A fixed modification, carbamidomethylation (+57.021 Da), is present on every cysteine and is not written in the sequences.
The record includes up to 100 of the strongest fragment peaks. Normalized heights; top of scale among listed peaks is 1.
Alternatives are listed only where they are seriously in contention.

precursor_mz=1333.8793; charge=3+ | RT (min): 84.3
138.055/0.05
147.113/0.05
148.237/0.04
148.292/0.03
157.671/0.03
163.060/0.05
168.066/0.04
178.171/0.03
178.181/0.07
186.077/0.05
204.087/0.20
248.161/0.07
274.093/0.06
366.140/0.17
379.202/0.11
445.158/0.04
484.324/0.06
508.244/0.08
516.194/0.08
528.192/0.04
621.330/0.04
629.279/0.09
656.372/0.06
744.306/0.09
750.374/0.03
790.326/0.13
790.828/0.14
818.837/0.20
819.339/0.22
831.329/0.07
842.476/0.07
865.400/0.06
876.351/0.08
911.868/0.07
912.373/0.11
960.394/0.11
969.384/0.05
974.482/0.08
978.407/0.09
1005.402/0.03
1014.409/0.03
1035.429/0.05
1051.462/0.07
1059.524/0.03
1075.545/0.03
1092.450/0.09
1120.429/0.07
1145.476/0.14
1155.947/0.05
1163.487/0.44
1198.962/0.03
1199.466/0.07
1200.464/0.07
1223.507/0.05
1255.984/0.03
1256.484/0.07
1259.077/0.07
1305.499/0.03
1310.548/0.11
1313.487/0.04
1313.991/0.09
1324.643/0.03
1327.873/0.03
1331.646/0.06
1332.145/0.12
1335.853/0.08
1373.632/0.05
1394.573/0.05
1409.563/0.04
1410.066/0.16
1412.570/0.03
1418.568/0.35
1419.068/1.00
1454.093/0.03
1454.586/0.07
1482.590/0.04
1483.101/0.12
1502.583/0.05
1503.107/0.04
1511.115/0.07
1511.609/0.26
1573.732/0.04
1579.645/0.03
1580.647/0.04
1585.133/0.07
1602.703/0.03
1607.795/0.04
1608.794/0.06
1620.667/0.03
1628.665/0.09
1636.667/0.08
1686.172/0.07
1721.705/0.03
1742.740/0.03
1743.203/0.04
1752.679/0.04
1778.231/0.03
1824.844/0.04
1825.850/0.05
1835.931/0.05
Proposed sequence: DAEEALDSFGGAPLDN[+0.9840]SADDADADGPGDSGDGEDELEMTK
Certainty: 40%
Next best: DAEEALDSFGGAPLDNSADDADADGPGDSGDGEDELEMTK picked at isotope +1 25%
Fragment annotation (best match): 147.113: y1 | 248.161: y2 | 379.202: y3 | 445.158: b4 | 508.244: y4 | 516.194: b5 | 621.330: y5 | 629.279: b6 | 744.306: b7 | 750.374: y6 | 790.326: y15^2 | 790.828: y15^2+i | 818.837: y16^2 | 819.339: y16^2+i | 865.400: y7 | 876.351: y17^2 | 911.868: y18^2 | 912.373: y18^2+i | 960.394: b9-H2O | 969.384: y19^2 | 978.407: b9 | 1035.429: b10 | 1051.462: y9 | 1092.450: b11 | 1145.476: b12-H2O | 1163.487: b12 | 1198.962: y24^2 | 1199.466: y24^2+i | 1223.507: y11 | 1256.484: y25^2 | 1310.548: y12 | 1313.991: y26^2 | 1327.873: parent-H2O^3 | 1373.632: b14 | 1410.066: y28-H2O^2 | 1419.068: y28^2 | 1454.586: y29^2 | 1482.590: y14 | 1483.101: y30^2 | 1502.583: y31-H2O^2 | 1511.609: y31^2 | 1579.645: y15 | 1580.647: y15+i | 1585.133: y32^2 | 1628.665: y33^2 | 1636.667: y16 | 1686.172: y34^2 | 1778.231: y36^2

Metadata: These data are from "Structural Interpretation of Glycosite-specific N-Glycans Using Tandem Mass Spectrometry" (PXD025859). Digestion of the proteins employed trypsin. Mass spectrometer Orbitrap Fusion Lumos, fragmentation HCD.